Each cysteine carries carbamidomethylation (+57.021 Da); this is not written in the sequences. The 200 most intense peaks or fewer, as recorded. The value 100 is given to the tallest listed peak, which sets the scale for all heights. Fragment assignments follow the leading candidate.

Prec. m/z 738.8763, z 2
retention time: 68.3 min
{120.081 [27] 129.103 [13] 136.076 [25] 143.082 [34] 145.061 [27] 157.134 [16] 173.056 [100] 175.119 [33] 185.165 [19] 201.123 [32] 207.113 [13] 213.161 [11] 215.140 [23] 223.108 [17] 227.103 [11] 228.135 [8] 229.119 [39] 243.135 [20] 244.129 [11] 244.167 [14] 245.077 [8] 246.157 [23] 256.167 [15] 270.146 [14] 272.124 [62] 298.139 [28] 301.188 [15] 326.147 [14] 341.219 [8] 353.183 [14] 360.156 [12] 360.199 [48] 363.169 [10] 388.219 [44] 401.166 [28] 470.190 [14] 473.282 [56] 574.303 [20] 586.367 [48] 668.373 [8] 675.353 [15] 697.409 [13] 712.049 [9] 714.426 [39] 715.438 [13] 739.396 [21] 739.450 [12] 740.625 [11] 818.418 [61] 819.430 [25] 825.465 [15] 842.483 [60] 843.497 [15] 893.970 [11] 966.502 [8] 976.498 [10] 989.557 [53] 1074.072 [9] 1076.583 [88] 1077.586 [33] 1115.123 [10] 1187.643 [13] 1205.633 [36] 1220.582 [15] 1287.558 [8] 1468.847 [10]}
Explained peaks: 173.056 is b1, 1076.583 is y9, 272.124 is b2, 842.483 is y7, 473.282 is y4, 989.557 is y8, 360.199 is y3, 586.367 is y5, 229.119 is internal VE, 714.426 is y6, 1205.633 is y10, 1077.586 is y9 isotope, 175.119 is y1, 201.123 is internal VE-CO, 401.166 is b3, 145.061 is a1, 120.081 is F immonium, 246.157 is y2, 470.190 is b4-H2O, 244.129 is a2, 363.169 is internal SFQ, 228.135 is internal LN, 341.219 is internal LLN
Interpretation: [Carbamyl]-EVESFQQLLNAR
Confidence in the match: near certain
Mods: carbamylation on the N-terminus | Elemental formula: C63H101N19O22 | Monoisotopic mass: 1475.7369 Da | Precursor error: +0.8 ppm | Share of listed intensity explained: 55% | Bond coverage: 11 of 11 | Protein's organism: Homo sapiens | Precursor neutral mass: 1475.738 Da | Residues the ladder does not order: none

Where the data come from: Sample organism: Homo sapiens. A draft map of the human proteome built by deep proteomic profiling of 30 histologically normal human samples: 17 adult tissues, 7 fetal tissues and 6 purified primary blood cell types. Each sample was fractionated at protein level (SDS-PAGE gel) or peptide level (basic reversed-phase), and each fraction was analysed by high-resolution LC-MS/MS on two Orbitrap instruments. Sample conditions: clinical group: histologically normal; time: adult; material: monocytes; extract: basic reversed-phase peptide fractionation; method: basic reversed-phase fractionation, LTQ Orbitrap Elite; fraction: 26. Proteolysis was carried out with trypsin. Peptide fragmentation: HCD.